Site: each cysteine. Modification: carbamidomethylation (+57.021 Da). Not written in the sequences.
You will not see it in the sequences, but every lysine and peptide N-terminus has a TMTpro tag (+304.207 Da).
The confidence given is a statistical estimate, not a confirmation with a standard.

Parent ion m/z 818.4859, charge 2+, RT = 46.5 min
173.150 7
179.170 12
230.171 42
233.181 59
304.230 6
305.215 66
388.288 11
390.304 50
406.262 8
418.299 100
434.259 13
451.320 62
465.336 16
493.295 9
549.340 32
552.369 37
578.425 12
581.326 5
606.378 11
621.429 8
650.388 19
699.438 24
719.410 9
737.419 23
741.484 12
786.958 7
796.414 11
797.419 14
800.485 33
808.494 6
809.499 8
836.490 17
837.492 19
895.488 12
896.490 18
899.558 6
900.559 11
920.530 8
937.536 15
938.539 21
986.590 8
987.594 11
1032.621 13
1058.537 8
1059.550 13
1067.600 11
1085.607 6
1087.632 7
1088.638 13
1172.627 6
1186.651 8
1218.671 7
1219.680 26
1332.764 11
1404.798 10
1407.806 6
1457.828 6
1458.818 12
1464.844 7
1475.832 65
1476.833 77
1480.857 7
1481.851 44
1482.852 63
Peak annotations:
y1 451.32
y2 552.37
y3 699.44
y4 800.49
y5 899.56
y6 986.59
y7 1087.63
y8 1218.67
b1 418.30
b2 549.34
b3 650.39
b4 737.42
b5 836.49
b6 937.54
b4-H2O 719.41
a1 390.30
a5 808.49
whole tag 305.22
Candidate: IMTSVTFTK, probability 99%
Chemical formula: C62[13C]14H128N12[15N]4O20S | Monoisotopic mass: 1634.9563 Da | Error: +0.6 ppm | Bond coverage: 8 of 8 | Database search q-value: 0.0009 | Source protein: Protein ecdysoneless homolog (ECD, O95905)

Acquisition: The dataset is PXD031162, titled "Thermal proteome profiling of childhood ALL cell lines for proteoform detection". Taxon: Homo sapiens. Sample details: material: cells; health: childhood B cell precursor acute lymphoblastic leukemia; extract: soluble protein after heat treatment; fraction: 56. Protein cleavage by trypsin. Setup: Q Exactive HF, HCD.